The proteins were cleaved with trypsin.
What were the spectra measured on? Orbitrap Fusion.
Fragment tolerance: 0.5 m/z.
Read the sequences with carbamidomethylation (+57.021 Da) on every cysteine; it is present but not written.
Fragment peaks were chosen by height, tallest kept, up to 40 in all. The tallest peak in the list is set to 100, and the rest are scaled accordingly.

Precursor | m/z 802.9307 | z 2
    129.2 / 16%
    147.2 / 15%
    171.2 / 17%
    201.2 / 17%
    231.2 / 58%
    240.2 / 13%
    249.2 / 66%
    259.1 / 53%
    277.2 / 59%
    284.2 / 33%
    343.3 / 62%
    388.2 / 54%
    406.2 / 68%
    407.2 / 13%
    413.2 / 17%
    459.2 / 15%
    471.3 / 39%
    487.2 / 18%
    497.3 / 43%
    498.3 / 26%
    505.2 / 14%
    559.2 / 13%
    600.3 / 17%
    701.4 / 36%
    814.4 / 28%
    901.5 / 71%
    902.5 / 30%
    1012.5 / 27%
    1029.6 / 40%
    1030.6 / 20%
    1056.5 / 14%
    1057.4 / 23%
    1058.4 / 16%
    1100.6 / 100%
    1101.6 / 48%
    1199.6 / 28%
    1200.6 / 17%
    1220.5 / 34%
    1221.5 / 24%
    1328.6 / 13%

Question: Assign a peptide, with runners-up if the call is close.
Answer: {"EFEVAQSLTEKPVK": "near certain"}

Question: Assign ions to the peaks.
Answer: {"147.2": "y1", "249.2": "a2", "259.1": "b2-H2O", "277.2": "b2", "343.3": "y3", "388.2": "b3-H2O", "406.2": "b3", "407.2": "b3 M+1", "471.3": "y4", "487.2": "b4-H2O", "505.2": "b4", "559.2": "b5-NH3", "600.3": "y5", "701.4": "y6", "814.4": "y7", "901.5": "y8", "902.5": "y8 M+1", "1012.5": "y9-NH3", "1029.6": "y9", "1030.6": "y9 M+1", "1100.6": "y10", "1101.6": "y10 M+1", "1199.6": "y11", "1200.6": "y11 M+1", "1328.6": "y12"}

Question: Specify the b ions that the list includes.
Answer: b2, b3 and b4.